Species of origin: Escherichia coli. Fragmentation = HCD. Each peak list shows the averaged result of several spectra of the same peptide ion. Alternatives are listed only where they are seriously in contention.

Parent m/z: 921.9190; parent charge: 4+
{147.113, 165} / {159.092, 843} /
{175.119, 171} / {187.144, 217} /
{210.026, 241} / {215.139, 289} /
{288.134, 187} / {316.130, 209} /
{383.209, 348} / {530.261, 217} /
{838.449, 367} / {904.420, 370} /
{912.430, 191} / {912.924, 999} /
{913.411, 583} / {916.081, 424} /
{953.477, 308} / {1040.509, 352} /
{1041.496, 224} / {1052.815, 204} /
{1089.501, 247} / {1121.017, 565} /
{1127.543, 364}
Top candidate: ITWEGSQNQDADVSSDGKFM(+15.99)VM(+15.99)VSSN(+0.98)GGQQHIAK - 0.60; or other - 0.40
What each peak is:
147.113 y1 +K
838.449 y8
953.477 y9 +N(+0.98)
1040.509 y10 +S
1127.543 y11 +S
1121.017 y21(2+)
215.139 b2 +IT
530.261 b4 +WE
383.209 b3-18
187.144 a2
288.134 int(TW)
316.130 int(WE)
159.092 Imm-W
1041.496 y10 13C